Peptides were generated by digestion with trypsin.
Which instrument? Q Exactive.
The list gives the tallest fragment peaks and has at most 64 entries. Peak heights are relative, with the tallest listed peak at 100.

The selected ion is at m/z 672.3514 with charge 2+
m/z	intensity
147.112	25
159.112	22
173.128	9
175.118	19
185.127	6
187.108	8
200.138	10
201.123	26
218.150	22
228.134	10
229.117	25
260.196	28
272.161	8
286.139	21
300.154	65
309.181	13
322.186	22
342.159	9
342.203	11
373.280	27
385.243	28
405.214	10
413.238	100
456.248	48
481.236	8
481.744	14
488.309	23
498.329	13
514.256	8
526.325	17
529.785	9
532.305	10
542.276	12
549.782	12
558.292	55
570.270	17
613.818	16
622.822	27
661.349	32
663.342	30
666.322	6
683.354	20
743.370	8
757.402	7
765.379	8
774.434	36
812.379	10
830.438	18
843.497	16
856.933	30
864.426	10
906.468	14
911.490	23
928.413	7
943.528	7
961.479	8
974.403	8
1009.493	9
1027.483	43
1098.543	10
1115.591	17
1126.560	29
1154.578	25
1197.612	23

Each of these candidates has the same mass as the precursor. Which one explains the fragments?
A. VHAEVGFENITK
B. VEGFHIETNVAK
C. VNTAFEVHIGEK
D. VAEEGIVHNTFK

Best fit: B
Matched b and y ions: 3 for A, 20 for B, 3 for C and 4 for D.

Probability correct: 99%
Assigned peaks: 558.292 y10++, 456.248 y8++, 1027.483 b9, 774.434 y7, 661.349 y6, 663.342 precursor-H2O++, 1126.560 b10, 622.822 y11++, 201.123 a2, 229.117 b2, 147.112 y1, 911.490 y8, 1197.612 b11, 218.150 y2, 286.139 b3, 683.354 b6, 570.270 b5, 1115.591 y10, 613.818 y11-H2O++, 549.782 y10-NH3++, 532.305 y5, 200.138 y2-H2O, 1098.543 y10-NH3, 812.379 b7, 529.785 y9++, 1009.493 b9-H2O, 481.236 HIET internal, 514.256 b9++, 757.402 y7-NH3